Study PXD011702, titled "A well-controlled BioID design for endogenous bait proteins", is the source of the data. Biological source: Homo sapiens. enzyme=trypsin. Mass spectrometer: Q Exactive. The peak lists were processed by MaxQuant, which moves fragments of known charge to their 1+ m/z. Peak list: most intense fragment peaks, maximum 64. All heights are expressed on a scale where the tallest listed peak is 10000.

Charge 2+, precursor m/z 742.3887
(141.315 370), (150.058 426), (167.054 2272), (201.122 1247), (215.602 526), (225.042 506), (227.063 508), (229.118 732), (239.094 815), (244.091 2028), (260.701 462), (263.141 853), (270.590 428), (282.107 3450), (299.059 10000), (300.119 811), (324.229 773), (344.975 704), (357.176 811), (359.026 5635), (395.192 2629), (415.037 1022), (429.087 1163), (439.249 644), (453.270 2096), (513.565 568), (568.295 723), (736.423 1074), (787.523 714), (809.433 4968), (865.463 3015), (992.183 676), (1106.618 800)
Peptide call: DPSLPLLELQDIM (99%)
Modifications: none
Formula: C66H110N14O22S
Precursor error: -0.8 ppm
Share of listed intensity explained: 31%
Backbone bonds with an ion: 6 of 12
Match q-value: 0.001
Protein: Acetyl-CoA carboxylase 1 (ACACA, Q13085)
Residues: 891-903
Residues whose order the peaks leave open: D1-S3, L4-L7, L9-Q10
Assigned peaks: 150.058 y1; 263.141 y2; 300.119 b3; 736.423 b7; 865.463 b8; 1106.618 b10; 282.107 b3-H2O; 395.192 b4-H2O; 324.229 internal LPL; 357.176 internal LQD; 453.270 internal PLLE